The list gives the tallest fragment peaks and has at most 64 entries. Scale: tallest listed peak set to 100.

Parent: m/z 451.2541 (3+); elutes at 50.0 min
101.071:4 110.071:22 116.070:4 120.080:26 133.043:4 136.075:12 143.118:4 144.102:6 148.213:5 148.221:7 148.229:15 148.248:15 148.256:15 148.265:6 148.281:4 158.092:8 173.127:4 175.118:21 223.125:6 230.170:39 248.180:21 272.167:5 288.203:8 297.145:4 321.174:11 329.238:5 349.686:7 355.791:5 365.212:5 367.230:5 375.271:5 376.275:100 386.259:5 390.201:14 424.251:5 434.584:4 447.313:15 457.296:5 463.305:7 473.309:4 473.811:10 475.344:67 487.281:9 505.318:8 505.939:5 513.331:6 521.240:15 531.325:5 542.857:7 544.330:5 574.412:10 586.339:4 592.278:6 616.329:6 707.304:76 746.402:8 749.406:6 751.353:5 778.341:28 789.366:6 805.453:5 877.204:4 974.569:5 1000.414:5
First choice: (tmt)-C(cam)MADAVVK(tmt)
Certainty: firm
Elemental formula: C52[13C]8H104N12[15N]2O16S2 | Precursor mass error: -0.0 ppm | Explained intensity: 46% | Bonds covered: 7 of 7 | Protein match: MICOS complex subunit MIC10 (A0ABI7ZIM1) | Taxon: Felis catus | Precursor neutral mass: 1350.740 Da
Peak labels: imm. C(cam) 133.043, intact tag 230.170, y1 376.275, b1 390.201, y2 475.344, b2 521.240, y3 574.412, b3 592.278, b4 707.304, b5 778.341

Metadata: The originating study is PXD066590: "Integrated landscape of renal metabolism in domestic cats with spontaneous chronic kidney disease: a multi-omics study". Taxonomy: Felis catus. Conditions of this sample: material: kidney cortex. Protease: trypsin. The experiment used Orbitrap Fusion Lumos as its mass spectrometer.